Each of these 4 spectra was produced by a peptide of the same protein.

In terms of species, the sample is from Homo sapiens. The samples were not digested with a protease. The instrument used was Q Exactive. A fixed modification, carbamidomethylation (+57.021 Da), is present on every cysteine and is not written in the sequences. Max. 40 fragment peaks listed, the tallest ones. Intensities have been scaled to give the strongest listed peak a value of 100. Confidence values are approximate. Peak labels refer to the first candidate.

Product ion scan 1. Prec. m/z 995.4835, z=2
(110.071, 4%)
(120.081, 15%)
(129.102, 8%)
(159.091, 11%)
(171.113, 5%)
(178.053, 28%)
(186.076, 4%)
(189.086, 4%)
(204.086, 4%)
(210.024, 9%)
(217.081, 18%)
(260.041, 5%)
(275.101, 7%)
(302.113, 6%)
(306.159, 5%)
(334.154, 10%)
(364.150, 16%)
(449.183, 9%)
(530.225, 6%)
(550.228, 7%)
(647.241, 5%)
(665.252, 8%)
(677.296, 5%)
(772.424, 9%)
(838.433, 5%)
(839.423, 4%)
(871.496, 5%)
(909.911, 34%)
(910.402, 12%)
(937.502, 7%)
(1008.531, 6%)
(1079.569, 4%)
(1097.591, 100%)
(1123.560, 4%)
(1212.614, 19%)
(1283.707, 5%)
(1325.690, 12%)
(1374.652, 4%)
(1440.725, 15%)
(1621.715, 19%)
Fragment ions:
| m/z | ion |
|---|---|
| 772.424 | y8 |
| 871.496 | y9 +V |
| 1097.591 | y11 +PE |
| 1212.614 | y12 +D |
| 1325.690 | y13 +L |
| 1440.725 | y14 +D |
| 217.081 | b2 +SE |
| 364.150 | b3 +F |
| 550.228 | b4 +W |
| 665.252 | b5 +D |
| 1079.569 | y11-18 |
| 647.241 | b5-18 |
| 189.086 | a2 |
| 171.113 | internal-AV |
| 302.113 | internal-WD |
| 306.159 | internal-FW-28 |
| 334.154 | internal-FW |
| 449.183 | internal-FWD |
| 530.225 | internal-WDLD |
| 120.081 | imm F |
| 159.091 | imm W |
Candidate peptides:
1) SEFWDLDPEVRPTSAVAA 99%

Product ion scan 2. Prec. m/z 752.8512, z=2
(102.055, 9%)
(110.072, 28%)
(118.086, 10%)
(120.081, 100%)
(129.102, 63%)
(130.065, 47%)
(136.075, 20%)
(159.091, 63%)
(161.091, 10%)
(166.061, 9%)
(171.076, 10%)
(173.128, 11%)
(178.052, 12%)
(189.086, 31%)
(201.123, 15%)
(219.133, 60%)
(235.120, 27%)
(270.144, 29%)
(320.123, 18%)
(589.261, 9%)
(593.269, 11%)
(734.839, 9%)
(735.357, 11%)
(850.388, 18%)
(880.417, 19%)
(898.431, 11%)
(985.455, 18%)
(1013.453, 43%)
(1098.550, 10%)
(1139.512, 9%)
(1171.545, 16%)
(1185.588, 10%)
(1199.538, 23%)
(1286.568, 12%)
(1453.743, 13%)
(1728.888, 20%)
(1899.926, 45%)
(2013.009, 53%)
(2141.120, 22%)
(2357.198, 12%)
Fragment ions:
| m/z | ion |
|---|---|
| 118.086 | y1 +V |
| 219.133 | y2 +T |
| 898.431 | y7 |
| 1098.550 | y9 +SL |
| 1185.588 | y10 +S |
| 320.123 | b3 +DGF |
| 735.357 | b7 |
| 850.388 | b8 +D |
| 1013.453 | b9 +Y |
| 1199.538 | b10 +W |
| 1286.568 | b11 +S |
| 201.123 | y2-18 |
| 880.417 | y7-18 |
| 589.261 | b6-18 |
| 985.455 | a9 |
| 1171.545 | a10 |
| 161.091 | internal-ST-28 |
| 171.076 | internal-ST-18 |
| 189.086 | internal-ST |
| 593.269 | internal-KDYW |
| 120.081 | imm F |
| 136.075 | imm Y |
| 159.091 | imm W |
Candidate peptides:
1) DGFSSLKDYWSTV 99%

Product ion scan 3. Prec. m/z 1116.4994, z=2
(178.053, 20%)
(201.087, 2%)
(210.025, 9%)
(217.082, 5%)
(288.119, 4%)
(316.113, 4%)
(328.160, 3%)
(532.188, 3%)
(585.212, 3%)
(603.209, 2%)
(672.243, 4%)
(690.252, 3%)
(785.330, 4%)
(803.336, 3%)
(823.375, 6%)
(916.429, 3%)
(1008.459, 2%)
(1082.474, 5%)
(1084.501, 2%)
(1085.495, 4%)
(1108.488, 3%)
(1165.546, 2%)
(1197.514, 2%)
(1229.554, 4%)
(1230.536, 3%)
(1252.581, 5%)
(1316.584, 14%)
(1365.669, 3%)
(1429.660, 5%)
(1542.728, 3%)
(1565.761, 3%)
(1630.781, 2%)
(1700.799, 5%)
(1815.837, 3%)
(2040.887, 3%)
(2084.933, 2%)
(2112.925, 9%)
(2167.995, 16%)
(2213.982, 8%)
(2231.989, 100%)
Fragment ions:
| m/z | ion |
|---|---|
| 328.160 | y3 +HAT |
| 823.375 | y7 |
| 1082.474 | y9 +MQ |
| 1229.554 | y10 +F |
| 1316.584 | y11 +S |
| 1429.660 | y12 +L |
| 1542.728 | y13 +L |
| 1700.799 | y15 +AS |
| 1815.837 | y16 +D |
| 1008.459 | y18^2 +AE |
| 217.082 | b2 +SE |
| 288.119 | b3 +A |
| 532.188 | b5 +ED |
| 690.252 | b7 +AS |
| 803.336 | b8 +L |
| 916.429 | b9 +L |
| 2112.925 | b19 |
| 1165.546 | y10-64 |
| 1252.581 | y11-64 |
| 585.212 | b6-18 |
| 672.243 | b7-18 |
| 785.330 | b8-18 |
| 2084.933 | a19 |
| 1084.501 | p-64^2 |
| 2231.989 | p |
| 316.113 | internal-AED |
Candidate peptides:
1) SEAEDASLLSFMQGYM[Oxidation]KHAT 98%

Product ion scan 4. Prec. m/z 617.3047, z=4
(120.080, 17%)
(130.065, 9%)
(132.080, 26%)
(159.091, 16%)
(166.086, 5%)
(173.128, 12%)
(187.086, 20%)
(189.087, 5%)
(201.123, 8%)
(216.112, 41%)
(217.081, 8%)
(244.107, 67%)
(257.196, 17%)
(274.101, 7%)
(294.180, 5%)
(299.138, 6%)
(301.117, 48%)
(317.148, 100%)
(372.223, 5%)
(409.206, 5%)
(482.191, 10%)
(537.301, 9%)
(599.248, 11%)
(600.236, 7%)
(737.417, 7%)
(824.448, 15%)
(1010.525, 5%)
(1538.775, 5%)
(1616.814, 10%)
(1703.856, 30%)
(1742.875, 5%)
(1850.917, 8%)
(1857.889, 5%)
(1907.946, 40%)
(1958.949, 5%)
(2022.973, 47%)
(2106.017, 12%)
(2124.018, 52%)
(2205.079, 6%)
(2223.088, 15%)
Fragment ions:
| m/z | ion |
|---|---|
| 166.086 | y1 +F |
| 294.180 | y2 +K |
| 409.206 | y3 +D |
| 537.301 | y4 +K |
| 737.417 | y6 +TV |
| 824.448 | y7 +S |
| 1010.525 | y8 +W |
| 1616.814 | y13 |
| 1703.856 | y14 +S |
| 1850.917 | y15 +F |
| 1907.946 | y16 +G |
| 2022.973 | y17 +D |
| 2124.018 | y18 +T |
| 2223.088 | y19 +V |
| 244.107 | b2 +GW |
| 2106.017 | y18-18 |
| 2205.079 | y19-18 |
| 216.112 | a2 |
| 173.128 | internal-VT-28 |
| 189.087 | internal-ST |
| 201.123 | internal-VT |
| 217.081 | internal-TD |
| 274.101 | internal-TDG |
| 372.223 | internal-KDK |
| 120.080 | imm F |
| 159.091 | imm W |
Candidate peptides:
1) GWVTDGFSSLKDYWSTVKDKF 99%

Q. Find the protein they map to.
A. Apolipoprotein C-III (APOC3, P02656).

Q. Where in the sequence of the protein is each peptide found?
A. SEAEDASLLSFMQGYMKHAT (21-40), GWVTDGFSSLKDYWSTVKDKF (61-81), DGFSSLKDYWSTV (65-77), SEFWDLDPEVRPTSAVAA (82-99).

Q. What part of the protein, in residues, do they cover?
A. 59/99 residues (60%).